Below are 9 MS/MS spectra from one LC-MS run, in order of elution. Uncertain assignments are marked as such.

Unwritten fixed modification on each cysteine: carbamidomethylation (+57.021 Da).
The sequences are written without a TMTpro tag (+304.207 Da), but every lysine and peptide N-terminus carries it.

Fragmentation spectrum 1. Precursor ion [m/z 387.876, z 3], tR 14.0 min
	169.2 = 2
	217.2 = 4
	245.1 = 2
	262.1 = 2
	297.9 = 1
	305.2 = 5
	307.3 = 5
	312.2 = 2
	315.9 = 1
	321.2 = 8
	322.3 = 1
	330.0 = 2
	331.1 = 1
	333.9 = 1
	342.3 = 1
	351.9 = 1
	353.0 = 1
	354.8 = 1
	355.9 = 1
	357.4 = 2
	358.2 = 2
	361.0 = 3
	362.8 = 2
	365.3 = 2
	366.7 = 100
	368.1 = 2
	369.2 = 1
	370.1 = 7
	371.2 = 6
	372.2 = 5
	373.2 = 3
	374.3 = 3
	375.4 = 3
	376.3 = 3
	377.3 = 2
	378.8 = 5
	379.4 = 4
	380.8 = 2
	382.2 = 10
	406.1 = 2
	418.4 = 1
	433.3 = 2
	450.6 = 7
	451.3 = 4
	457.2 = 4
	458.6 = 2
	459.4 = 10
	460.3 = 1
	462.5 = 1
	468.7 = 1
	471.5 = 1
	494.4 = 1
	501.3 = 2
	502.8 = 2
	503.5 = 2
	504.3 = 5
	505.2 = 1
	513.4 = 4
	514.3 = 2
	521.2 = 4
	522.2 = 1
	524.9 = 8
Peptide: QAHM(+15.99)QAR
P(correct): 0.90
Calculated mass: 1160.6045 Da
Intensity explained: 12%
Backbone bonds with an ion: 4 of 6
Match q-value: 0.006
Identified fragments: 382.2 [parent-18^3+], 321.2 [b3^2+ or y5-17^2+], 504.3 [b2], 521.2 [y4], 374.3 [y3], 433.3 [b1], 522.2 [y4 isotope], 505.2 [b2 isotope]

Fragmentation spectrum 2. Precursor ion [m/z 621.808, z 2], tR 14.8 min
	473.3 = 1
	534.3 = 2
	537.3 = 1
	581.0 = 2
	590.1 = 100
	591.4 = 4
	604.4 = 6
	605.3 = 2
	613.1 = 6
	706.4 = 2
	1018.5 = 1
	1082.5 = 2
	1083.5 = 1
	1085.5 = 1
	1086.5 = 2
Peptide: NSAESAGM(+15.99)R
P(correct): 0.60
Other contenders: anything else (0.40)
Identified fragments: 613.1 [parent-18^2+], 706.4 [b4]

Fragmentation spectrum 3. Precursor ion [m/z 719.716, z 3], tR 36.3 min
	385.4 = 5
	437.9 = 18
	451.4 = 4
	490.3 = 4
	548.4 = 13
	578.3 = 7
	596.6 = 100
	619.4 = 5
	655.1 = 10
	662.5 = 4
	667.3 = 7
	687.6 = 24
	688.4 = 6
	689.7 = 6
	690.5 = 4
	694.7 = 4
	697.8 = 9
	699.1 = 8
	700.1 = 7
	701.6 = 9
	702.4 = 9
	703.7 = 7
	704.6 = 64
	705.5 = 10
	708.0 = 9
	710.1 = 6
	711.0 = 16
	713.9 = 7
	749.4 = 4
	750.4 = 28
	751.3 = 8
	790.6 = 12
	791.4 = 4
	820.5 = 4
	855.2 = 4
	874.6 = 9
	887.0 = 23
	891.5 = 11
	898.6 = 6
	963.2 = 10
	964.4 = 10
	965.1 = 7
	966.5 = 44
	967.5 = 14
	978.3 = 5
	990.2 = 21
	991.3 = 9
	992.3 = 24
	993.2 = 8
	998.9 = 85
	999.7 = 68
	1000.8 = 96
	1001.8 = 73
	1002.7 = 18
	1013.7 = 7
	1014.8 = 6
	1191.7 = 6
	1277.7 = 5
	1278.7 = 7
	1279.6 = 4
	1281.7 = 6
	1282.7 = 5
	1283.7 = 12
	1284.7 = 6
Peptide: GSEGDTDSTEGKPIR
P(correct): 0.99
Calculated mass: 2156.1206 Da
Intensity explained: 38%
Backbone bonds with an ion: 8 of 14
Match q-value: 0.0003
Identified fragments: 596.6 [y8^2+], 704.6 [y10^2+], 966.5 [b7], 750.4 [b5], 992.3 [b14^2+], 887.0 [b12^2+], 437.9 [y5^2+], 967.5 [b7 isotope], 1283.7 [b10], 790.6 [y12^2+], 874.6 [y5], 751.3 [b5 isotope], 713.9 [parent-18^3+], 578.3 [b3], 1284.7 [b10 isotope], 898.6 [y14^2+], 1191.7 [y8], 385.4 [y3], 855.2 [y13^2+]

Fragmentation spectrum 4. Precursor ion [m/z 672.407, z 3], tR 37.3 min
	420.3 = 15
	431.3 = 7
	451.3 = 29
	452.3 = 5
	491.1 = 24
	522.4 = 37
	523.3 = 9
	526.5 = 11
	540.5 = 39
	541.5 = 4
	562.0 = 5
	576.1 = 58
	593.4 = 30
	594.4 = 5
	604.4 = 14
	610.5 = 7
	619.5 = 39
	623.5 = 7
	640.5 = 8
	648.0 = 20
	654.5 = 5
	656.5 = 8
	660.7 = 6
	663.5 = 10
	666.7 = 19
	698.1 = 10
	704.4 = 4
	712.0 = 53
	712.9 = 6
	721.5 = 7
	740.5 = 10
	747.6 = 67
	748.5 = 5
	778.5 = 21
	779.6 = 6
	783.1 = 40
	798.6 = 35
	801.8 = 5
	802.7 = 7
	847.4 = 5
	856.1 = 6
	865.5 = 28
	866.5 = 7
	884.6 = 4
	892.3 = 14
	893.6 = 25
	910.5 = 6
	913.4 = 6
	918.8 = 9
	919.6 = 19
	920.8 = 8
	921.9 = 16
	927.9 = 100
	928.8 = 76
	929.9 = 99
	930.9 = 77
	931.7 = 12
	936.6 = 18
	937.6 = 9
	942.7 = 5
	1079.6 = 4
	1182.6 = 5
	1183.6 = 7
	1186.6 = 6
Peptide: DKQVASGQAAK
P(correct): 0.99
Calculated mass: 2014.1993 Da
Intensity explained: 50%
Backbone bonds with an ion: 9 of 10
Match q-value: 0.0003
Identified fragments: 747.6 [b9^2+], 576.1 [b5^2+], 712.0 [b8^2+], 783.1 [b10^2+], 619.5 [b6^2+], 540.5 [b4^2+], 522.4 [y2], 798.6 [y10^2+], 593.4 [y3], 451.3 [y1], 865.5 [y6], 491.1 [b3^2+], 778.5 [y5], 648.0 [b7^2+], 666.7 [parent-18^3+], 936.6 [y7], 420.3 [b1], 523.3 [y2 isotope], 937.6 [y7 isotope], 721.5 [y4], 866.5 [y6 isotope], 610.5 [b6-18^2+], 779.6 [y5 isotope], 594.4 [y3 isotope], 452.3 [y1 isotope], 1079.6 [b4]

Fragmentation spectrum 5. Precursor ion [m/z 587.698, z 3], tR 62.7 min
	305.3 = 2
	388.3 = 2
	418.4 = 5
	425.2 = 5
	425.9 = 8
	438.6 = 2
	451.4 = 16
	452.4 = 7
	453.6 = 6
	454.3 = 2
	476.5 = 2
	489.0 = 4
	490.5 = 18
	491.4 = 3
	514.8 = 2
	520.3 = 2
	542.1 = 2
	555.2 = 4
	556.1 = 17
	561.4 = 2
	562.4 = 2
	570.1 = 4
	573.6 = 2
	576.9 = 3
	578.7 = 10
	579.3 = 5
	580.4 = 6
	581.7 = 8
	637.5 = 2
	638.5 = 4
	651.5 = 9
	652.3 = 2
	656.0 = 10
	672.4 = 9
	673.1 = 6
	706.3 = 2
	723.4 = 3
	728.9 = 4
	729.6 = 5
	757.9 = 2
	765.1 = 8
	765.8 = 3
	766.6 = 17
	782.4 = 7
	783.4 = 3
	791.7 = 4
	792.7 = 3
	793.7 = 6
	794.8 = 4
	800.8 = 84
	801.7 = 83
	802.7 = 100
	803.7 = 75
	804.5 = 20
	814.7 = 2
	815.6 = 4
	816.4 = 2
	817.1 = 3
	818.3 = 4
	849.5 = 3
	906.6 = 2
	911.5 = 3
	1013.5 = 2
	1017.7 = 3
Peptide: LKEMAEK
P(correct): 0.90
Calculated mass: 1760.0688 Da
Intensity explained: 17%
Backbone bonds with an ion: 6 of 6
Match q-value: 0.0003
Identified fragments: 490.5 [b3^2+], 556.1 [b4^2+], 451.4 [y1], 656.0 [b6^2+], 672.4 [y6^2+], 651.5 [y3], 782.4 [y4], 452.4 [y1 isotope], 580.4 [y2], 418.4 [b1], 911.5 [y5], 783.4 [y4 isotope], 652.3 [y3 isotope]

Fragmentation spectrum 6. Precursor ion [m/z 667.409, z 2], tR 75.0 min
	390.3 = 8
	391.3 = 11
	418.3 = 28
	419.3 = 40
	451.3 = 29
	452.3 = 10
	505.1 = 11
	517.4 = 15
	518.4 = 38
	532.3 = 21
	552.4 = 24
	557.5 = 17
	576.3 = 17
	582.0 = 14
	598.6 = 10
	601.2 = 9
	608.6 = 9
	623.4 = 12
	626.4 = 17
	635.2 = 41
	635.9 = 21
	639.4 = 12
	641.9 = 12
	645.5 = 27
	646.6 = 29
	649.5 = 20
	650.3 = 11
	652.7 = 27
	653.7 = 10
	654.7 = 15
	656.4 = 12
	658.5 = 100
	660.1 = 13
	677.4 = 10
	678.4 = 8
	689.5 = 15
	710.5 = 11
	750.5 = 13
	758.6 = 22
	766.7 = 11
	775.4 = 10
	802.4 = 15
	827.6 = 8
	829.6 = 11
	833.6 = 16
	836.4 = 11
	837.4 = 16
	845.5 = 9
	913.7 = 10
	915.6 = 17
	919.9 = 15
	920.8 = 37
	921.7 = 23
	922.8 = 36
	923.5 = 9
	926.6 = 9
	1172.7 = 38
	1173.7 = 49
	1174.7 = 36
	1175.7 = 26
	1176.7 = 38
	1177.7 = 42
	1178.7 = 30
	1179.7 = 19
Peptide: NLLISVQSR
P(correct): 0.99
Calculated mass: 1332.8050 Da
Intensity explained: 24%
Backbone bonds with an ion: 6 of 8
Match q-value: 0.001
Identified fragments: 658.5 [parent-18^2+], 419.3 [b1], 645.5 [b3], 758.6 [b4], 532.3 [b2], 576.3 [y5], 915.6 [y8], 802.4 [y7], 689.5 [y6], 391.3 [a1], 926.6 [b6-18], 845.5 [b5], 390.3 [y3], 827.6 [b5-18]

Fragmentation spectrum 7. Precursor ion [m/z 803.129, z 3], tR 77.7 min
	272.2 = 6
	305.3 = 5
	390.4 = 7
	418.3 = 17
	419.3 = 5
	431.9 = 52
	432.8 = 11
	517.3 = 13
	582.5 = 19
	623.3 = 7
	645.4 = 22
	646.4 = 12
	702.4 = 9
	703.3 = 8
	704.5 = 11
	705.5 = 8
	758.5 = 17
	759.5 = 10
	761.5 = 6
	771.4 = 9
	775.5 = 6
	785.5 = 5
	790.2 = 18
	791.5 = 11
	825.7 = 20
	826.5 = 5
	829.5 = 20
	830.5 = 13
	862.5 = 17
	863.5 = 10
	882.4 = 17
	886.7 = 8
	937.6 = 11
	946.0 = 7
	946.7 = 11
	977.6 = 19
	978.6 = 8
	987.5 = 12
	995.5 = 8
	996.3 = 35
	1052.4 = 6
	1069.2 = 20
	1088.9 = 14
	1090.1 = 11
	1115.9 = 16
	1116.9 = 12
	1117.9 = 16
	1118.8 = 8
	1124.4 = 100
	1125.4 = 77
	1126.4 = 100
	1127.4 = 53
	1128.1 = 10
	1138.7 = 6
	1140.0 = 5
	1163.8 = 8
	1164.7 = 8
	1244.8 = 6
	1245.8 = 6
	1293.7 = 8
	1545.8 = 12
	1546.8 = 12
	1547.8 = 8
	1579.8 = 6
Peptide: LVQLAGTQESVDSAKPR
P(correct): 0.99
Calculated mass: 2406.3728 Da
Intensity explained: 41%
Backbone bonds with an ion: 13 of 16
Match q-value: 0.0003
Identified fragments: 431.9 [y9^3+ or y5^2+], 645.4 [b3], 829.5 [b5], 825.7 [y13^2+], 977.6 [y6], 582.5 [y8^2+], 790.2 [y12^2+], 862.5 [y5], 418.3 [b1], 758.5 [b4], 882.4 [y14^2+], 830.5 [b5 isotope], 517.3 [b2], 1545.8 [b12], 1546.8 [b12 isotope], 987.5 [b7], 646.4 [b3 isotope], 704.5 [y3], 759.5 [b4 isotope], 863.5 [y5 isotope], 978.6 [y6 isotope], 1163.8 [y8], 995.5 [y16^2+], 886.7 [b6], 390.4 [a1], 946.0 [y15^2+], 1244.8 [b9], 761.5 [y11^2+], 1245.8 [b9 isotope], 775.5 [y4], 272.2 [y2], 419.3 [b1 isotope]

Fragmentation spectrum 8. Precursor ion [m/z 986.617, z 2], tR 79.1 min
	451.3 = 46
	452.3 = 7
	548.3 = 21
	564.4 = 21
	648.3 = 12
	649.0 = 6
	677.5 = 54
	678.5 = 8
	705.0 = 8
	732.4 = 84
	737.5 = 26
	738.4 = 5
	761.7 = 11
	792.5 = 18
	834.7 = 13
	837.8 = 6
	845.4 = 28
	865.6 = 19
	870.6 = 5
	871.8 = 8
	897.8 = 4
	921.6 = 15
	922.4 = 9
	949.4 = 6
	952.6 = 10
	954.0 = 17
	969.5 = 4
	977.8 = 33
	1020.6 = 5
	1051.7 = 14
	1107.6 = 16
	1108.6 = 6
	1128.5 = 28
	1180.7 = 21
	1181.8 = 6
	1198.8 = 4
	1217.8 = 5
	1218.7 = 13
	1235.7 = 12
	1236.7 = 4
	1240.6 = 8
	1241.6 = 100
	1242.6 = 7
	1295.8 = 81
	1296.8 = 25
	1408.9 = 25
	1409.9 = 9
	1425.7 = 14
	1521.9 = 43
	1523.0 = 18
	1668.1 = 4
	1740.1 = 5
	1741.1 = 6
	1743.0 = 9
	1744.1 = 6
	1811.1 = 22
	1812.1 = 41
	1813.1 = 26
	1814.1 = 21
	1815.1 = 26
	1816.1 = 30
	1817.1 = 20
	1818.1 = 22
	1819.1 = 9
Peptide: KQSVEDILK
P(correct): 0.99
Calculated mass: 1971.2186 Da
Intensity explained: 49%
Backbone bonds with an ion: 8 of 8
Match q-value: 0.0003
Identified fragments: 1295.8 [b6], 677.5 [y3], 451.3 [y1], 1521.9 [b8], 977.8 [parent-18^2+], 737.5 [b1], 1296.8 [b6 isotope], 1408.9 [b7], 1180.7 [b5], 564.4 [y2], 865.6 [b2], 1523.0 [b8 isotope], 792.5 [y4], 1107.6 [y7], 921.6 [y5], 1051.7 [b4], 1218.7 [y8-17], 1235.7 [y8], 761.7 [b8^2+], 952.6 [b3], 922.4 [y5 isotope], 1409.9 [b7 isotope], 678.5 [y3 isotope], 705.0 [b7^2+], 452.3 [y1 isotope], 1181.8 [b5 isotope], 1108.6 [y7 isotope], 1217.8 [y8-18], 738.4 [b1 isotope], 1020.6 [y6], 1236.7 [y8 isotope]

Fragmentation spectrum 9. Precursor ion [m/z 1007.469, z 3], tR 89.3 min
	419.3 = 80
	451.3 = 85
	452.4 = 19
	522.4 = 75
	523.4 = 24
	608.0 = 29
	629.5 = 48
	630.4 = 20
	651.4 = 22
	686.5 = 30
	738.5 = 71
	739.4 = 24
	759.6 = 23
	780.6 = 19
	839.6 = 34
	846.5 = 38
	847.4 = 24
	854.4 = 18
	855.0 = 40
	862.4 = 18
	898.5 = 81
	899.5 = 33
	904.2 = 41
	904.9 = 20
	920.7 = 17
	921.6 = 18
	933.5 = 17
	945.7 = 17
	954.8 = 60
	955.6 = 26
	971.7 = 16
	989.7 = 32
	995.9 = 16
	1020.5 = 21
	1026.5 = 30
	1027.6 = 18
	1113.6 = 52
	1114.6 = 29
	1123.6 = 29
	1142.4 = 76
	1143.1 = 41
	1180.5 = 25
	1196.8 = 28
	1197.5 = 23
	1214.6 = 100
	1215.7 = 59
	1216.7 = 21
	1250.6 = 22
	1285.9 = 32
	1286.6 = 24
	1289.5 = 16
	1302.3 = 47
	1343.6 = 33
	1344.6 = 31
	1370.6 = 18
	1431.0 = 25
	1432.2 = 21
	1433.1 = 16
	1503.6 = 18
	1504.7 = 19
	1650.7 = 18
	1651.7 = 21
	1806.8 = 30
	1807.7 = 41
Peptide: NPLGCSSCYCFGVTSQCSEAK
P(correct): 0.99
Calculated mass: 3019.3793 Da
Intensity explained: 77%
Backbone bonds with an ion: 19 of 20
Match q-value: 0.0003
Identified fragments: 1214.6 [y8], 451.3 [y1], 898.5 [y5], 419.3 [b1], 1142.4 [b17^2+], 522.4 [y2], 738.5 [y4], 954.8 [b14^2+], 1215.7 [y8 isotope], 1113.6 [y7], 629.5 [b3], 1807.7 [b13 isotope], 904.2 [b13^2+], 846.5 [b5], 839.6 [y12^2+], 1343.6 [b9], 899.5 [y5 isotope], 1285.9 [b20^2+], 1344.6 [b9 isotope], 1806.8 [b13], 686.5 [b4], 1026.5 [y6], 608.0 [y8^2+], 1114.6 [y7 isotope], 1196.8 [y18^2+], 1180.5 [b8], 523.4 [y2 isotope], 847.4 [b5 isotope], 739.4 [y4 isotope], 759.6 [y11^2+], 1197.5 [y8-17], 651.4 [y3], 1020.5 [b7], 1651.7 [b11 isotope], 630.4 [b3 isotope], 1504.7 [b10 isotope], 452.4 [y1 isotope], 1650.7 [b11], 854.4 [b12^2+], 1370.6 [y10], 1027.6 [y6 isotope], 1503.6 [b10], 933.5 [b6], 945.7 [b14-18^2+]

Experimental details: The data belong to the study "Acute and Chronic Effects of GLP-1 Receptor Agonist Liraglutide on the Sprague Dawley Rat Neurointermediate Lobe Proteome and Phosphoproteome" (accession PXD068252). In terms of species, the sample is from Rattus norvegicus. Study of how the GLP-1 receptor agonist liraglutide changes the proteome and phosphoproteome of the rat neurointermediate lobe of the pituitary. Male and female rats received liraglutide or saline vehicle, either once (4 h) or daily for 14 days. Samples were TMT-labelled, pooled and fractionated. Sample conditions: material: neurointermediate lobe of pituitary; strain: Sprague Dawley; fraction: 12. The protease here was trypsin. The peptide ions were fragmented by CID; the mass spectrometer was Orbitrap Fusion Lumos. Expect fragment mass errors of up to 0.5 m/z.